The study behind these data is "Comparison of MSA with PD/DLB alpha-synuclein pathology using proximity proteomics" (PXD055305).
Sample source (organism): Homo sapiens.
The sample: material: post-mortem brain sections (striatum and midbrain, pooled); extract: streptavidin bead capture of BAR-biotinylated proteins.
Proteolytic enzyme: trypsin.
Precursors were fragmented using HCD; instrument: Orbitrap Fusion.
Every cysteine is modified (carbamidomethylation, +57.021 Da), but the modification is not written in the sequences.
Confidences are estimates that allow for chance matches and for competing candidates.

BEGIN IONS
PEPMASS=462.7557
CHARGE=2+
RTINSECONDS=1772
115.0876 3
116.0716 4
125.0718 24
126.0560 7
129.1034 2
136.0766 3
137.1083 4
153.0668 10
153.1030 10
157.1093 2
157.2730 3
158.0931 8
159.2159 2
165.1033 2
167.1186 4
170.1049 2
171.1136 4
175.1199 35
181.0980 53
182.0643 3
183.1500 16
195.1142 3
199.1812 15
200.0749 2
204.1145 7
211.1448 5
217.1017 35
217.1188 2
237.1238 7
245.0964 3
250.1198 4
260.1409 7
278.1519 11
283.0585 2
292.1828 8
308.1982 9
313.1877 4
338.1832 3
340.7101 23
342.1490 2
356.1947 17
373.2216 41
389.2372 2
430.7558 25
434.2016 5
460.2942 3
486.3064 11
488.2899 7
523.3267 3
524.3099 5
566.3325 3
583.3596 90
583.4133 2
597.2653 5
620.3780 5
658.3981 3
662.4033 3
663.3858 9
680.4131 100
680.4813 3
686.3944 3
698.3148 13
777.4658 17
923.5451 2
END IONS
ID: M[Oxidation]PPPLPTR (0.99)
Modifications: oxidation on M1 | Theoretical neutral mass: 923.4899 Da | Precursor error: +7.5 ppm | Bonds covered: 6 of 7 | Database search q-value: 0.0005 | Taxon: Homo sapiens
Labelled peaks:
680.4131	y6+
583.3596	y5+
181.0980	b2-CH4SO+
373.2216	y3+
217.1017	a2+
175.1199	y1+
430.7558	prec-CH4SO++
340.7101	y6++
356.1947	y3-NH3+
777.4658	y7+
183.1500	int. PL-CO
278.1519	b3-CH4SO+
486.3064	y4+
308.1982	int. PPL
663.3858	y6-NH3+
292.1828	y5++
158.0931	y1-NH3+
488.2899	b5-CH4SO+
211.1448	int. PL
167.1186	int. PP-CO
245.0964	b2+
662.4033	y6-H2O+
195.1142	int. PP
566.3325	y5-NH3+
686.3944	b7-CH4SO+
389.2372	y7++
342.1490	b3+
157.1093	y1-H2O+